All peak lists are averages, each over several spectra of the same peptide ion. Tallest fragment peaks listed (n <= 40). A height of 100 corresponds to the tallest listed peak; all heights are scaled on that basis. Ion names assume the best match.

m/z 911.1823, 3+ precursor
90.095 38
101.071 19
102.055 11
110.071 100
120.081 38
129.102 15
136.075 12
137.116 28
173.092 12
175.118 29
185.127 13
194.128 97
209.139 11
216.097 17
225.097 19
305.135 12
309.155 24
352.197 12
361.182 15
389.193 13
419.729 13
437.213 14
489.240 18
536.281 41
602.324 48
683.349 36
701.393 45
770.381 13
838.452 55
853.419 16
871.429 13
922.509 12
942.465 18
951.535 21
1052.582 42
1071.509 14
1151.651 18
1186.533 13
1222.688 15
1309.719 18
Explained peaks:
y1-H2O: 137.12
b4-NH3^2: 194.13
b26-H2O^2: 1222.69
imm. Q: 101.07
imm. E: 102.06
Candidate sequences:
  K[+8.0142]VAPGVQALVVPGSGPVKAQAEAEGLDK[+8.0142] | tentative, 60%
  TLLIIDANLGQARAYM[+15.9949]AKTLLGAAAR | doubtful, 10%

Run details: The analysed material came from Escherichia coli. Note that fragmentation was by HCD.